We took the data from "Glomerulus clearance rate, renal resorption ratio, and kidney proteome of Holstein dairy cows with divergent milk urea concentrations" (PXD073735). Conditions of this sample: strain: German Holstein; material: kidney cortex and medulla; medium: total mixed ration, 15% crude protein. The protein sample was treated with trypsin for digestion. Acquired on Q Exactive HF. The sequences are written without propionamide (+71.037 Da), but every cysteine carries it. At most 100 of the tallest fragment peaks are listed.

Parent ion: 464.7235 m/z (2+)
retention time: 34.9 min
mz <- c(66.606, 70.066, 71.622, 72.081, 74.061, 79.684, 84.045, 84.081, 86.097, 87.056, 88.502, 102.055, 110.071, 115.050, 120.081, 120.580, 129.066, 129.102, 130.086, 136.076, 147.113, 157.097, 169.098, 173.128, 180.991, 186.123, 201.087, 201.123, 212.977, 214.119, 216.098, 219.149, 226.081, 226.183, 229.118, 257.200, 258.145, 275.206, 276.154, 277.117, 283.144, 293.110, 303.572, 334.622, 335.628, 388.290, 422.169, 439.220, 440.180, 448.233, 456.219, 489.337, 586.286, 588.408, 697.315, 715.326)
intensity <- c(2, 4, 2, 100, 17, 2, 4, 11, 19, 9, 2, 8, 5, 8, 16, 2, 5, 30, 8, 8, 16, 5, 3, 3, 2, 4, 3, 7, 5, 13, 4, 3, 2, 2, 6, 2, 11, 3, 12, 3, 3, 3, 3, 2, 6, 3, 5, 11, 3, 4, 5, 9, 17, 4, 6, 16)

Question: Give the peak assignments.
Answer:
| m/z | ion |
|---|---|
| 72.081 | Imm-V |
| 84.045 | Imm-E-H2O |
| 84.081 | Imm-K-NH3 |
| 87.056 | a2 |
| 102.055 | Imm-E |
| 115.050 | b2 |
| 120.081 | Imm-F |
| 129.102 | y1-H2O |
| 130.086 | y1-NH3 |
| 136.076 | Imm-Y |
| 147.113 | y1 |
| 157.097 | int GV |
| 186.123 | a3 |
| 201.123 | int VE-CO |
| 214.119 | b3 |
| 229.118 | int VE |
| 258.145 | y2-H2O |
| 276.154 | y2 |
| 277.117 | int EF |
| 293.110 | int YE |
| 422.169 | int EFY-H2O |
| 439.220 | y3 |
| 440.180 | int EFY |
| 586.286 | y4 |
| 697.315 | y5-H2O |
| 715.326 | y5 |

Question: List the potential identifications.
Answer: GGVEFYEK
Chance of being right: 0.99
Not ruled out: none

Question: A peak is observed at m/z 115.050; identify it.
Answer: It is b2 at m/z 115.050: the first 2 residues (GG), charge 1+.

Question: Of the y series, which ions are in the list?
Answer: y1, y2, y3, y4 and y5.

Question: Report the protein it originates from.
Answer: Transmembrane protein 177 (TMEM177, E1BDP4), residues 245 to 252.